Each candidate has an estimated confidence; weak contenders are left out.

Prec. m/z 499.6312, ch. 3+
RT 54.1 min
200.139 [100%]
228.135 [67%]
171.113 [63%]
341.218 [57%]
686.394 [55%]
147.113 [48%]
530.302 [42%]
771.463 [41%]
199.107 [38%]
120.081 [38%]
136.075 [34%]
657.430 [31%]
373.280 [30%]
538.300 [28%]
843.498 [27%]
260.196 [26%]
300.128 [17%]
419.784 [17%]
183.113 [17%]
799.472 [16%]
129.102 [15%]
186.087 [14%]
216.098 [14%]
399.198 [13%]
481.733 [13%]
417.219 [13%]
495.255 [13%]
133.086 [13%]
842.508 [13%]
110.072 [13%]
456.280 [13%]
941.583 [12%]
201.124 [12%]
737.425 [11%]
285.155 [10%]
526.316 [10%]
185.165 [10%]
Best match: NLISQVANGQVLIK - confident, 99%
Formula: C66H117N19O20 | Monoisotopic mass: 1495.8722 Da | Explained intensity: 63% | Backbone bonds with an ion: 9 of 13 | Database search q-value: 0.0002 | Neutral mass: 1495.872 Da | Order not fixed by the main ion series: N1-L2, S4-Q5, G9-V11
Fragment ions: 200.14 a2, 228.14 b2, 171.11 VA internal, 341.22 b3, 147.11 y1, 771.46 y7, 657.43 y6, 373.28 y3, 538.30 b5-H2O, 260.20 y2, 300.13 NGQ internal, 183.11 IS-H2O internal, 129.10 y1-H2O, 186.09 AN internal, 216.10 SQ internal, 399.20 NGQV internal, 842.51 y8, 941.58 y9, 201.12 IS internal, 285.16 VAN internal

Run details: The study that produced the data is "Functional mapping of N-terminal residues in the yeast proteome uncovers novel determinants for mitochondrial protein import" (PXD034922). Species of origin: Saccharomyces cerevisiae. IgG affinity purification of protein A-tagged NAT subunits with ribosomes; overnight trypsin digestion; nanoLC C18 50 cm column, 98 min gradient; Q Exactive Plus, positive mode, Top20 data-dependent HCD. The sample: strain: BY4741; material: cells; genotype: ARD1-protein A tagged; treatment: bait Ard1p (NatA); extract: IgG affinity purification of translating ribosomes (sel-TRAP). Proteolysis was carried out with trypsin. Peptide fragmentation: HCD.